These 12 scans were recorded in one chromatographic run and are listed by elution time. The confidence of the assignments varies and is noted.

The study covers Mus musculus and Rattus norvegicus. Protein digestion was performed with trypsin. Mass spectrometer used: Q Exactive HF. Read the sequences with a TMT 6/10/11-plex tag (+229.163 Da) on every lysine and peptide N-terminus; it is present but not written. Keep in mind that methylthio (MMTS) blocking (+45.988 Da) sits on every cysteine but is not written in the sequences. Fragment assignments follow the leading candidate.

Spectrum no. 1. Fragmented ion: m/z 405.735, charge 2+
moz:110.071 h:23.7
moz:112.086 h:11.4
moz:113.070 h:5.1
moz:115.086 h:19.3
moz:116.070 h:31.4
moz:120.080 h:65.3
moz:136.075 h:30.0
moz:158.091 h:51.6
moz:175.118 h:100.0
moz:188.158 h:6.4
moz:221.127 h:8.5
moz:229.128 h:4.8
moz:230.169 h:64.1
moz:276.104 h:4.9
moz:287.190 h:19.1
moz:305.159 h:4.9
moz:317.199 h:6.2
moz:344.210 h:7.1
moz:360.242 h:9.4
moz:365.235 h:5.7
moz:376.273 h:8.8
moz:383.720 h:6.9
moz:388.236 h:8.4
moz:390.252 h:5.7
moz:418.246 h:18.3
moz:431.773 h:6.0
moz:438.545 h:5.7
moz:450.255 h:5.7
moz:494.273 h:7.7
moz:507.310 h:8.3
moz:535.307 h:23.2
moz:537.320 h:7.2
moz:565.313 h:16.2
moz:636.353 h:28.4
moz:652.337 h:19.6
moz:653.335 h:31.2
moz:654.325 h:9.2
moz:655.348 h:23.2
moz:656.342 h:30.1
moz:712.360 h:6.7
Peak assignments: none made
Peptide call: unidentified

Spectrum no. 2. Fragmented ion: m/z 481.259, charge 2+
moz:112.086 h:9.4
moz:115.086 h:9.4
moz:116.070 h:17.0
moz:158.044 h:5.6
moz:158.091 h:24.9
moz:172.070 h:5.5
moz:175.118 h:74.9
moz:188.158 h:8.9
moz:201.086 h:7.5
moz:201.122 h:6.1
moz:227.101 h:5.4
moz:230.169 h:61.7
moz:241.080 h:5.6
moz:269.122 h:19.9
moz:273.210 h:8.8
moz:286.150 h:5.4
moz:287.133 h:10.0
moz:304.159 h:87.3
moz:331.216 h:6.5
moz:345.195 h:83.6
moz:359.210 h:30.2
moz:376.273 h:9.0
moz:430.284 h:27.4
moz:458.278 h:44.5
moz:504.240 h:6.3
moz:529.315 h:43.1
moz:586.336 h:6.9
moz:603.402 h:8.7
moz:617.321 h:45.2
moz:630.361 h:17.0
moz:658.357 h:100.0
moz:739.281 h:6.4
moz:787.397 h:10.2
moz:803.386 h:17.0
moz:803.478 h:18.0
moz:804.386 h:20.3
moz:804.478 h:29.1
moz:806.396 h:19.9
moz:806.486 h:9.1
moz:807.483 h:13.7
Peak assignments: none made
Peptide call: no peptide assigned

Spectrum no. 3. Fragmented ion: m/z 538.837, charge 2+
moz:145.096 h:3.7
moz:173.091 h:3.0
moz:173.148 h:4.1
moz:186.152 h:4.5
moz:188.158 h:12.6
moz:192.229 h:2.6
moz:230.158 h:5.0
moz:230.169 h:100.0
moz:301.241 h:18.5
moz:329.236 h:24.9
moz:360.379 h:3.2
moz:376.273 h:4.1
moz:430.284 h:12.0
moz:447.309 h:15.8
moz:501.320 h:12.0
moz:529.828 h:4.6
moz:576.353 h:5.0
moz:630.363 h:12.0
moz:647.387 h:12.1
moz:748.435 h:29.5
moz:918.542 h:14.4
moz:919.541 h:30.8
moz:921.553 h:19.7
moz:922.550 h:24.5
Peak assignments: none made
Peptide call: unidentified

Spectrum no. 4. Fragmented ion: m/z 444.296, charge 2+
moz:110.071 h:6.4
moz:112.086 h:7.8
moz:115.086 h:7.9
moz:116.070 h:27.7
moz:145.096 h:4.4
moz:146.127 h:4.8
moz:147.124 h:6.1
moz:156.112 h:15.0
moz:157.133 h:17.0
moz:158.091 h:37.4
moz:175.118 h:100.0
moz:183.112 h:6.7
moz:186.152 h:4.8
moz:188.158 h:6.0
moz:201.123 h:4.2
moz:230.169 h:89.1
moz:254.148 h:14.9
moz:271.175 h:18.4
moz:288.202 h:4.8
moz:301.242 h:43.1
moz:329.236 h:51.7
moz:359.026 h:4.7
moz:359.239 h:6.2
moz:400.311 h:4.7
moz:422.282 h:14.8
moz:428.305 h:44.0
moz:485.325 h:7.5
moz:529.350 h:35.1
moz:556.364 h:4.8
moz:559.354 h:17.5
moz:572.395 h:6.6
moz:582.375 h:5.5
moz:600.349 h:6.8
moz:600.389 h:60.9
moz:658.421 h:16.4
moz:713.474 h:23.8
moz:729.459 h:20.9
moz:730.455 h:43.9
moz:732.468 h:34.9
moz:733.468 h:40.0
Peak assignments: none made
Peptide call: unknown

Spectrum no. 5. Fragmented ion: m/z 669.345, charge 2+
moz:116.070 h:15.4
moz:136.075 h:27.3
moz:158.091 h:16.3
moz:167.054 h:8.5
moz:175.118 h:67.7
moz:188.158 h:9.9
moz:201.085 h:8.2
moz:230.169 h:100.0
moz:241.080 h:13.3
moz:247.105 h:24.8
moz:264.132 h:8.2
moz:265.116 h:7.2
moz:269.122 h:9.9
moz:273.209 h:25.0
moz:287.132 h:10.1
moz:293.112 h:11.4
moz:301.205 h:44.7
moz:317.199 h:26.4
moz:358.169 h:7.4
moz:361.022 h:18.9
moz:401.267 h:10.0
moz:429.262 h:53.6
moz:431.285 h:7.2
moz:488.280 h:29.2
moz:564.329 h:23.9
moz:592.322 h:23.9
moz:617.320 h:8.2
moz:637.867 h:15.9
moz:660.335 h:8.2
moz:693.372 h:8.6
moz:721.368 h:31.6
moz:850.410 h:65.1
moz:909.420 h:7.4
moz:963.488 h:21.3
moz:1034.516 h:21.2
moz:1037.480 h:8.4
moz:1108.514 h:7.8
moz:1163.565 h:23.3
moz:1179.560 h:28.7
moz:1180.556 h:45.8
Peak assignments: none made
Peptide call: none found

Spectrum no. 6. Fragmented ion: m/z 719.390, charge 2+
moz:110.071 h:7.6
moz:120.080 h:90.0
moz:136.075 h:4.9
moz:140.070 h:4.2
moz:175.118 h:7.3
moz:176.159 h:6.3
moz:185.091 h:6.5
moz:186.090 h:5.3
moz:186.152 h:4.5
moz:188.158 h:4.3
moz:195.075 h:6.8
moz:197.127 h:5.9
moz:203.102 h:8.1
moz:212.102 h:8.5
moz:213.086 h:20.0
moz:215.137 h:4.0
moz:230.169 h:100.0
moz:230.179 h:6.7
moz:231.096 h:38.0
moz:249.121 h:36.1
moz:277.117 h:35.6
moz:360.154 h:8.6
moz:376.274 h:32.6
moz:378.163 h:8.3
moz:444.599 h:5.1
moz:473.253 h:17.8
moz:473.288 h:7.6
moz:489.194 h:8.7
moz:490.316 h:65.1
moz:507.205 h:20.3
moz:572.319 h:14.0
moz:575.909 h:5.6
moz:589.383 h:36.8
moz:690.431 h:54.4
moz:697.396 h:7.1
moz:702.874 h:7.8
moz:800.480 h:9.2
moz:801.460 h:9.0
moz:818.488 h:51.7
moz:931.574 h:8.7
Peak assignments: none made
Peptide call: no confident match

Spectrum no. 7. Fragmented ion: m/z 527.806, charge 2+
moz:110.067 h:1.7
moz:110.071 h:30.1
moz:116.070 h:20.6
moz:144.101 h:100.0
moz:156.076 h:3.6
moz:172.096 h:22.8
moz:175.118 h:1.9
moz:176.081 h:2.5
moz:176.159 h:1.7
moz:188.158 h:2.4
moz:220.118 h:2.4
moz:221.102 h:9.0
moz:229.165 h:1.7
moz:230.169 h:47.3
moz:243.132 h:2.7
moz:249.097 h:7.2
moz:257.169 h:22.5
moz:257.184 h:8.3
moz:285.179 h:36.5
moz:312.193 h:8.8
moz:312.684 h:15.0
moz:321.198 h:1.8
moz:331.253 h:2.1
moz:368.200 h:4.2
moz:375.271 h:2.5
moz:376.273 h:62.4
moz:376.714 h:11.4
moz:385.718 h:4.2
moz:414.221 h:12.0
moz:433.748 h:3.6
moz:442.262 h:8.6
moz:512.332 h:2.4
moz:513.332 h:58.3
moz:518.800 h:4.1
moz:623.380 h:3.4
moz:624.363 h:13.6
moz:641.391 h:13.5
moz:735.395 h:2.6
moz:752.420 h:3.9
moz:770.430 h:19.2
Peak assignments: none made
Peptide call: not identified

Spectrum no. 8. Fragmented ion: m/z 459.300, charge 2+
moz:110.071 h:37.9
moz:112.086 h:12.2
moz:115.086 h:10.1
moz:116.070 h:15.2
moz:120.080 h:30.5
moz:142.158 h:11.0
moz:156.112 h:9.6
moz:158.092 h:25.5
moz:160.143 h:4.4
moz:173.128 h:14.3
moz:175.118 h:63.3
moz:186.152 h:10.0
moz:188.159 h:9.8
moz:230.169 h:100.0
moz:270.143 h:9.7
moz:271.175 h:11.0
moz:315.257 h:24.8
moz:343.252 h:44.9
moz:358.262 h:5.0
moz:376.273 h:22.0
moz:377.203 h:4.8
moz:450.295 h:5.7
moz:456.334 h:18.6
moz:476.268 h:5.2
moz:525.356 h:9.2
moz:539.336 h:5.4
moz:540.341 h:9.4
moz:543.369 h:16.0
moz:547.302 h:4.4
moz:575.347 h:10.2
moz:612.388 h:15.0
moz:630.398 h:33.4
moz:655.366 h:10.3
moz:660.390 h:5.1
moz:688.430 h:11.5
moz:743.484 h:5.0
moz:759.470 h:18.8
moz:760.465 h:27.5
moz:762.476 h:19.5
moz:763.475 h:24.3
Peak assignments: none made
Peptide call: no confident match

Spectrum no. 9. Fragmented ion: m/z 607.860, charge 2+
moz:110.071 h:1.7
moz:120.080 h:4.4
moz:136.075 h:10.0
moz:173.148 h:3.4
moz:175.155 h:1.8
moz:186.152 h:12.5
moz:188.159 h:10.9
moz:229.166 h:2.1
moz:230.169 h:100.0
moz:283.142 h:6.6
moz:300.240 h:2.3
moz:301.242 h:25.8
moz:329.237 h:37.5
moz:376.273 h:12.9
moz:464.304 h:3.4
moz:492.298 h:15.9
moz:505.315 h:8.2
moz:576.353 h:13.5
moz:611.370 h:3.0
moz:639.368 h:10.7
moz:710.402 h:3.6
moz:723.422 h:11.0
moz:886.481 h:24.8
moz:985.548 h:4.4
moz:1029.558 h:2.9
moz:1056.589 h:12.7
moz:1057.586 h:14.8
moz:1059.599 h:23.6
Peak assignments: none made
Peptide call: no confident match

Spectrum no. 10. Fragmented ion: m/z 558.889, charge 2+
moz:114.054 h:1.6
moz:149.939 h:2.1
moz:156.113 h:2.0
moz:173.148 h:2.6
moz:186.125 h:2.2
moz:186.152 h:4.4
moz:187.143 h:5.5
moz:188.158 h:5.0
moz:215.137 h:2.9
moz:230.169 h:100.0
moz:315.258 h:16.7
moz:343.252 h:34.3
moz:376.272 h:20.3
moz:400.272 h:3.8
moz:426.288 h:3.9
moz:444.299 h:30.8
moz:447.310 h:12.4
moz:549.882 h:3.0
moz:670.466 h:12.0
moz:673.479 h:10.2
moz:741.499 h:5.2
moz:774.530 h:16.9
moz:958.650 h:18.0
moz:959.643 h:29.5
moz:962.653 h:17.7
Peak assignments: none made
Peptide call: unassigned

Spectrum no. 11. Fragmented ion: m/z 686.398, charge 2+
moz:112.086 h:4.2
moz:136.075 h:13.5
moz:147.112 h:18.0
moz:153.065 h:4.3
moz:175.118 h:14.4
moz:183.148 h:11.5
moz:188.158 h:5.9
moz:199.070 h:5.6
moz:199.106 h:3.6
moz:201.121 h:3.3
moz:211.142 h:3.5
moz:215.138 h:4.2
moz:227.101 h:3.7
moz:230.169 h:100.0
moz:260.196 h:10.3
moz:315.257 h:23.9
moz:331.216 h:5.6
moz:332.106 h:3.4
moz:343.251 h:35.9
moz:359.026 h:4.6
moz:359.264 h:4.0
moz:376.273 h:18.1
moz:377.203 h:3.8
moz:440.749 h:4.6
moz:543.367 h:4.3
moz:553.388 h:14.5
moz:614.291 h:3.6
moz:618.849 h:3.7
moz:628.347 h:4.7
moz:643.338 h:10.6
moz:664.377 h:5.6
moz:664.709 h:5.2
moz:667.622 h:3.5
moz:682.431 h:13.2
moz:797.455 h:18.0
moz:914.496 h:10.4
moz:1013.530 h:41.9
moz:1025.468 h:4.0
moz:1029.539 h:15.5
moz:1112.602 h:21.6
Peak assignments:
y1 +R: 175.118
y8: 1029.539
b1 +L: 343.251
b3 +IP: 553.388
b4 +E: 682.431
b5 +D: 797.455
a1: 315.257
imm R-NH3: 112.086
whole tag: 230.169
Peptide call: LIPEDMRIR [about even]

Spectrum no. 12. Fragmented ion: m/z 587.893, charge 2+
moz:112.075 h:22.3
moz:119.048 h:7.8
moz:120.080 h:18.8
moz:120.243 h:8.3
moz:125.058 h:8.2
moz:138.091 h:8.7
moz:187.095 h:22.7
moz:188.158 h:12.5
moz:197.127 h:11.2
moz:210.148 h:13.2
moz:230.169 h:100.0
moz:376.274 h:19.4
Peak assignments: none made
Peptide call: no peptide assigned